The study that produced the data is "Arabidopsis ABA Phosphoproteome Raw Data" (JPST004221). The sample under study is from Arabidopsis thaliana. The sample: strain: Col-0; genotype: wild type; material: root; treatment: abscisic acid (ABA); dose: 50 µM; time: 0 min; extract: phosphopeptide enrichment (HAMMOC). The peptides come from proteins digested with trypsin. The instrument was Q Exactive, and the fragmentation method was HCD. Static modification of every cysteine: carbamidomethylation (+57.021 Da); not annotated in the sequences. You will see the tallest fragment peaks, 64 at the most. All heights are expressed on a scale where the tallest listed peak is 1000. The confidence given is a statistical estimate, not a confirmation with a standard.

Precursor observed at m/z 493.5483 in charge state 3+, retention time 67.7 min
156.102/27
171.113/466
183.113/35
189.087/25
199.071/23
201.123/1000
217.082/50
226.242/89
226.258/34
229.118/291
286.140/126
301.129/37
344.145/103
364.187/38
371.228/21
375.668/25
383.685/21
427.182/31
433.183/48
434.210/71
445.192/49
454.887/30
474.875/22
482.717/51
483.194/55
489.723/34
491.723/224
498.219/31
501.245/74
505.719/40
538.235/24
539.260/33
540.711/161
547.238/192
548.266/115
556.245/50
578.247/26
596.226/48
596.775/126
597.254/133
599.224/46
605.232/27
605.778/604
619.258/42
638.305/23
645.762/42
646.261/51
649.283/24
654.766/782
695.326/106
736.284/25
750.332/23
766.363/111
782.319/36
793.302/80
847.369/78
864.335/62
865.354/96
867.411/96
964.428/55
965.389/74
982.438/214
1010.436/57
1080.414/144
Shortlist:
#1 GLDIDTAGHHYT[+79.9663]V [0.99]
Chemical formula: C61H92N17O24P
Mass error: -0.5 ppm
Intensity explained: 79%
Bond coverage: 8 of 12
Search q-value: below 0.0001
Precursor neutral mass: 1477.623 Da
Order not fixed by the main ion series: G1-L2, H10-V13
Matched peaks: y4 = 599.224; y5 = 736.284; y6 = 793.302; y7 = 864.335; y8 = 965.389; y8 2+ = 483.194; y9 = 1080.414; y9 2+ = 540.711; y10 2+ = 597.254; y11 2+ = 654.766; b2 = 171.113; b3 = 286.140; y2-H3PO4 = 201.123; y3-H3PO4 = 364.187; y4-H3PO4 = 501.245; y5-H3PO4 = 638.305; y6-H3PO4 = 695.326; y7-H3PO4 = 766.363; y7-H3PO4 2+ = 383.685; y8-H3PO4 = 867.411; y8-H3PO4 2+ = 434.210; y9-H3PO4 = 982.438; y9-H3PO4 2+ = 491.723; y10-H3PO4 2+ = 548.266; y11-H3PO4 2+ = 605.778; y11-H2O 2+ = 645.762; int(DT-CO) = 189.087; int(DT-H2O) = 199.071; int(DT) = 217.082; int(LD) = 229.118; int(HY) = 301.129; int(DID) = 344.145; int(DIDT) = 445.192; y11-H2O 2+ isotope = 646.261